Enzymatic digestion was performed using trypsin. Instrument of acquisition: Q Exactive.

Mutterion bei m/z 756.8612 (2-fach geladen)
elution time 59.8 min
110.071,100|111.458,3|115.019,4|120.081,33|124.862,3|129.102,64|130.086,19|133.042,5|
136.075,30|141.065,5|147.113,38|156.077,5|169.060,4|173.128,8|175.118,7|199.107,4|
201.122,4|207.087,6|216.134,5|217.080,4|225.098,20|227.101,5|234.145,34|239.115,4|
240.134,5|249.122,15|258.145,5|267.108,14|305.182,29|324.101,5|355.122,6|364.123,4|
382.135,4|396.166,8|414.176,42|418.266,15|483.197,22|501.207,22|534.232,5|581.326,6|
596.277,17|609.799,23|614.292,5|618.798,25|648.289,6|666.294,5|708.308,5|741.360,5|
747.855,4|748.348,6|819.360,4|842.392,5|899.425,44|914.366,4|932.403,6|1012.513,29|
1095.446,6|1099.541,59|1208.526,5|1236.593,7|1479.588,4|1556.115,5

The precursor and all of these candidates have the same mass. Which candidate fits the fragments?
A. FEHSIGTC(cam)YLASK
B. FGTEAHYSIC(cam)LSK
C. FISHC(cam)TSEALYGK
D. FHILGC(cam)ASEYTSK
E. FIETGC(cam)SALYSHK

FEHSIGTC(cam)YLASK (A).

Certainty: very high, 99%
Peak assignments: 110.071 Imm-H; 120.081 Imm-F; 129.102 y1-H2O; 130.086 y1-NH3; 133.042 Imm-C(cam); 136.075 Imm-Y; 147.113 y1; 173.128 internal SI-CO; 201.122 internal SI; 207.087 internal HS-H2O; 216.134 y2-H2O; 225.098 internal HS; 234.145 y2; 239.115 internal EH-CO; 240.134 internal SIG-H2O; 249.122 a2; 258.145 internal SIG; 267.108 internal EH; 305.182 y3; 324.101 internal C(cam)Y; 396.166 b3-H2O; 414.176 b3; 418.266 y4; 483.197 b4-H2O; 501.207 b4; 581.326 y5; 596.277 b5-H2O; 609.799 y11-H2O^2+; 614.292 b5; 618.798 y11^2+; 741.360 y6; 747.855 parent-H2O^2+; 748.348 parent-NH3^2+; 899.425 y8; 914.366 b8-H2O; 932.403 b8; 1012.513 y9; 1095.446 b9; 1099.541 y10; 1208.526 b10; 1236.593 y11